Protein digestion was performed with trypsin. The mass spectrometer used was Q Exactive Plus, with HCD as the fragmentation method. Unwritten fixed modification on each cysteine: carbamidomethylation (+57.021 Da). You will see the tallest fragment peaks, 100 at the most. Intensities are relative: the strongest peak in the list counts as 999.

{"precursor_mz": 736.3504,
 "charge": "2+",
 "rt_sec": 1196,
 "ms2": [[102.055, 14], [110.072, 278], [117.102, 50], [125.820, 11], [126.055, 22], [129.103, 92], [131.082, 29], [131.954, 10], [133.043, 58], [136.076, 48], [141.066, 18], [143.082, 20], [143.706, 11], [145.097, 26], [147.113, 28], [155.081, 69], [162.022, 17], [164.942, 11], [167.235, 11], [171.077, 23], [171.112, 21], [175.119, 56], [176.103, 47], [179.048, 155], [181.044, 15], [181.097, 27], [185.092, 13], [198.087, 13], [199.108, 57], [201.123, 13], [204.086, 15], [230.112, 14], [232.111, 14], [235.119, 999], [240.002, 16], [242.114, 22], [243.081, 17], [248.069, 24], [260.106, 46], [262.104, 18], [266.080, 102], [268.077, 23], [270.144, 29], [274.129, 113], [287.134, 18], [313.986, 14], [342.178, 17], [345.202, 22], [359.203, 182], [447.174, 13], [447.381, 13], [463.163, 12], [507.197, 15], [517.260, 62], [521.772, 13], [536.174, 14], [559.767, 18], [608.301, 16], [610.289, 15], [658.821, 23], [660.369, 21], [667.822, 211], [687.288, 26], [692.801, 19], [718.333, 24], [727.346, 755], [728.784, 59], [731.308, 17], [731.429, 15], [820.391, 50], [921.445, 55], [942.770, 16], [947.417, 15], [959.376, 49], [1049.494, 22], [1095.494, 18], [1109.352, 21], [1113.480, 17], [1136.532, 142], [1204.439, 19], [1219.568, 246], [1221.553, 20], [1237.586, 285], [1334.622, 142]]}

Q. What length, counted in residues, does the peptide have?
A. 13 residues.

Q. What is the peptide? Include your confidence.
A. HPTSQTCTSIPSR, firm, 99%

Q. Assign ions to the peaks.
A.
  235.119 b2
  727.346 precursor-H2O 2+
  1237.586 y11
  110.072 imm H
  1219.568 y11-H2O
  667.822 y12 2+
  359.203 y3
  1334.622 y12
  1136.532 y10
  133.043 imm C(cam)
  199.108 internal PT
  175.119 y1
  921.445 y8
  820.391 y7
  181.097 internal PT-H2O
  658.821 y12-H2O 2+
  1049.494 y9
  660.369 y6
  171.112 internal PT-CO
  559.767 y10-H2O 2+
  1095.494 b10-H2O
  1113.480 b10
  342.178 y3-NH3
  610.289 y11-H2O 2+
  230.112 internal QT
  201.123 internal SI
  185.092 internal PS

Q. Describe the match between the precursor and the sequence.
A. Theoretical m/z 736.3515; mass error -1.5 ppm.

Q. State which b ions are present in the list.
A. b2 and b10.